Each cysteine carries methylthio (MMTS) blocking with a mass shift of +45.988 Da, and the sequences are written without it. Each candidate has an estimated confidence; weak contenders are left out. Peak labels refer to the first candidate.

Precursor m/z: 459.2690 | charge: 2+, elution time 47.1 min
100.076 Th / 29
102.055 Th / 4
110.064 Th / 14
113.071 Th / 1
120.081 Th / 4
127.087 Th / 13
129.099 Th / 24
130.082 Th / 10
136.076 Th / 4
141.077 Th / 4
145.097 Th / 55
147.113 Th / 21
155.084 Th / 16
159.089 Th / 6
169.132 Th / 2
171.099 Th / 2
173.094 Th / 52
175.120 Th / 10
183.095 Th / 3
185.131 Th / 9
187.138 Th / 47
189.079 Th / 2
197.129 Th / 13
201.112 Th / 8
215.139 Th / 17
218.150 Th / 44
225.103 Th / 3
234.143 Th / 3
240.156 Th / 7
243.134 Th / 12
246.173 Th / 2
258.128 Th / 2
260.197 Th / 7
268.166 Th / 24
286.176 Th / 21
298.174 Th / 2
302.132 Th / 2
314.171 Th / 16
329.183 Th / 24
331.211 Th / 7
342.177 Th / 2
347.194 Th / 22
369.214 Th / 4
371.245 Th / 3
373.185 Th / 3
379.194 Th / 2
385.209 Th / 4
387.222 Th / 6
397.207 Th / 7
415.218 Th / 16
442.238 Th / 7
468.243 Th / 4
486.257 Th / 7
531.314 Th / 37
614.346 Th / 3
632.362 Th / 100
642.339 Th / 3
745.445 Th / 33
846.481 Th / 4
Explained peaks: 147.113: y1+ +K | 218.150: y2+ +A | 347.194: y3+ +E | 531.314: y5+ +AL | 632.362: y6+ +T | 745.445: y7+ +I | 173.094: b2+ +AT | 286.176: b3+ +I | 387.222: b4+ +T | 329.183: y3-H2O+ | 614.346: y6-H2O+ | 155.084: b2-H2O+ | 268.166: b3-H2O+ | 369.214: b4-H2O+ | 145.097: a2+ | 197.129: int(TI-H2O) | 215.139: int(TI) | 243.134: int(LE) | 314.171: int(ALE) | 385.209: int(ALEA) | 415.218: int(TALE) | 102.055: Imm-E
Candidate peptides:
- ATITALEAK - 0.99
Monoisotopic mass: 916.5229 Da
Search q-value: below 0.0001
Species: Gallus gallus
Neutral mass: 916.523 Da
Residues the ladder does not order: A1-T2, A5-L6

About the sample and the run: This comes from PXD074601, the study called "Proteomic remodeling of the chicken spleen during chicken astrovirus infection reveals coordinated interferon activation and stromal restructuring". Species sampled: Gallus gallus. Experimental condition: strain: specific-pathogen-free White Leghorn; material: spleen; time: 4 days post-infection. Digestion was done with trypsin. The instrument was Q Exactive.